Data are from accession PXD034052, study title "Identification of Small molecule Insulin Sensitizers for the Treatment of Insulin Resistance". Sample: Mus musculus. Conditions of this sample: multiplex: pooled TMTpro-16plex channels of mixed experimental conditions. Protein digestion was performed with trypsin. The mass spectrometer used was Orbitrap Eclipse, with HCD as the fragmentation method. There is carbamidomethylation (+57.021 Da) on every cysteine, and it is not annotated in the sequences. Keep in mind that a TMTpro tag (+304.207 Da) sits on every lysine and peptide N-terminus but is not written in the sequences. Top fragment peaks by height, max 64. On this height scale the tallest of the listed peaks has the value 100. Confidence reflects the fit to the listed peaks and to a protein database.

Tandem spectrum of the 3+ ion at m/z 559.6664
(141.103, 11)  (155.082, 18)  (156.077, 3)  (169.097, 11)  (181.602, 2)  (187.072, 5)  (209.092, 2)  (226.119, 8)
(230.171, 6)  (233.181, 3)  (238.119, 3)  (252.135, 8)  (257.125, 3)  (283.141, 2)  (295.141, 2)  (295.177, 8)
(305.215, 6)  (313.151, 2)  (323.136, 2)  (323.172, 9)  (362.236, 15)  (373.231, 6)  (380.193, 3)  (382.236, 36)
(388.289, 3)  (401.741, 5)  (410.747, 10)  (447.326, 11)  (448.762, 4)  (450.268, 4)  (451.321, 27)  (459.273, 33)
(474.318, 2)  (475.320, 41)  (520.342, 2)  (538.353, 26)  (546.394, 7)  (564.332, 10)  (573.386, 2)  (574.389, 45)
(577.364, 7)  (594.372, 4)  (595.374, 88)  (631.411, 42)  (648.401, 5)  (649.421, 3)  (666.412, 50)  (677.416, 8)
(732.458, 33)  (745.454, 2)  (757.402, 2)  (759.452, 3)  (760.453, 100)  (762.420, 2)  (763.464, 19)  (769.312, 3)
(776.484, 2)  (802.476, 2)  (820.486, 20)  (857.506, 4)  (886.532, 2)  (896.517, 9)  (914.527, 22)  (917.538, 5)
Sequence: GLVGEPGPAGSK
Assignment confidence: confident, 99%
Alternative assignments: none close
PTMs: only the fixed ones; Chemical formula: C62[13C]14H127N15[15N]4O22; Share of listed intensity explained: 90%; Backbone bonds with an ion: 11 of 11; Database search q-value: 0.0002; From protein: Collagen alpha-2(I) chain (Col1a2, Q01149); Residues: 349-360; Species: Mus musculus; Precursor neutral mass: 1675.977 Da
Peak identities: int. PA-CO (141.103), int. PG (155.082), int. PA (169.097), int. GE (187.072), int. GPA (226.119), int. PGP (252.135), int. GPAG (283.141), intact tag (305.215), int. PAGS (313.151), int. PGPA (323.172), b1 (362.236), y5-H2O++ (373.231), int. PGPAG (380.193), y5++ (382.236), y6-H2O++ (401.741), y6++ (410.747), a2 (447.326), y7-H2O++ (450.268), y1 (451.321), y7++ (459.273), b2 (475.320), y2-H2O (520.342), y2 (538.353), a3 (546.394), b3 (574.389), y3-H2O (577.364), y3 (595.374), b4 (631.411), y4-H2O (648.401), y4 (666.412), a5 (732.458), y5-H2O (745.454), b5 (760.453), y5 (763.464), y6-H2O (802.476), y6 (820.486), b6 (857.506), a7 (886.532), b7-H2O (896.517), b7 (914.527), y7 (917.538)